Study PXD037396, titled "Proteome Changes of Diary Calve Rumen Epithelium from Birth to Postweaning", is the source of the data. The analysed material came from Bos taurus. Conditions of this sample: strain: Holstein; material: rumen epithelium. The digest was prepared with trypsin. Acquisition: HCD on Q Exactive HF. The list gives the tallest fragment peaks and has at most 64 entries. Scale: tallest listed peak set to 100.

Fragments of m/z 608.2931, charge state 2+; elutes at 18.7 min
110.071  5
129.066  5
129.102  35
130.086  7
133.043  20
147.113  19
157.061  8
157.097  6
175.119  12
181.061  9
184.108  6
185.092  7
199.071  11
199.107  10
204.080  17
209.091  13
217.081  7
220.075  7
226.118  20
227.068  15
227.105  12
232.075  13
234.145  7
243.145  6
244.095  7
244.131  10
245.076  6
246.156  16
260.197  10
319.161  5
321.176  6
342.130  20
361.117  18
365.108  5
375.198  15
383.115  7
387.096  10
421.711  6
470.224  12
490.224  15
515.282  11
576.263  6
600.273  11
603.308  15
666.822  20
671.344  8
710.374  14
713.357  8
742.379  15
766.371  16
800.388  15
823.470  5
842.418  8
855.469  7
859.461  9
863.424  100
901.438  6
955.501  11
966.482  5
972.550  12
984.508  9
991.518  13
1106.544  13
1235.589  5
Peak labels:
* 147.113 = y1 +K
* 234.145 = y2 +S
* 321.176 = y3 +S
* 671.344 = y6 +HNV
* 742.379 = y7 +A
* 855.469 = y8 +I
* 984.508 = y9 +E
* 232.075 = b2 +C(+57.02)A
* 361.117 = b3 +E
* 129.102 = y1-H2O
* 130.086 = y1-NH3
* 133.043 = a1
* 204.080 = a2
* 110.071 = imm. H
Interpretation: C(+57.02)AEIAHNVSSK 99%
Modifications: carbamidomethylation on C1
Chemical formula: C49H82N16O18S
Theoretical neutral mass: 1214.5714 Da
Protein: Large ribosomal subunit protein eL32 (RPL32, Q3SZQ6)
Position in protein: 96-106
Precursor neutral mass: 1214.572 Da
Stretches of unproven order: C1-A2, H6-V8